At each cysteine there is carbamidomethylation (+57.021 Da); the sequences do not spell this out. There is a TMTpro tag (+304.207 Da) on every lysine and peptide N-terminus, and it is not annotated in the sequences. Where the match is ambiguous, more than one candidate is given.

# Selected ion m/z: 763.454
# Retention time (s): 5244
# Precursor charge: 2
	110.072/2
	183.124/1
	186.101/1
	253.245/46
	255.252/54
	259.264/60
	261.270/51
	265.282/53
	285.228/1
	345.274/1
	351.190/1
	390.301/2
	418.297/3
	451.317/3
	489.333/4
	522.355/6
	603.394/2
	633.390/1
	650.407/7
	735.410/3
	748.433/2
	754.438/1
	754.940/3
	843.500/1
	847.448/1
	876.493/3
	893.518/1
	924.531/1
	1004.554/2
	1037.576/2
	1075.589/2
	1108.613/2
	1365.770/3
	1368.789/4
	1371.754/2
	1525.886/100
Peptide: LANCLQAK
Certainty: 90%
Competing matches: none found
PTMs: only the fixed ones | Calculated monoisotopic mass: 1524.8943 Da | Taxon: Cricetulus griseus | Neutral mass: 1524.893 Da | Residues whose order the peaks leave open: N3-L5
Fragment matches: 650.41 is y3, 522.36 is y2, 489.33 is b2, 418.30 is b1, 754.94 is p-NH3++, 451.32 is y1, 876.49 is b5, 1108.61 is y7, 1037.58 is y6, 390.30 is a1, 1004.55 is b6, 1075.59 is b7, 633.39 is y3-NH3, 754.44 is p-H2O++

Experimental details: The sample was obtained from Cricetulus griseus. Experimental condition: run type: fraction series; strain: CHO-K1 GS; material: cells; extract: tryptic peptides, high pH reversed-phase fraction; fraction: fraction 4. Digestion of the proteins employed trypsin. Analysis was carried out on timsTOF Pro.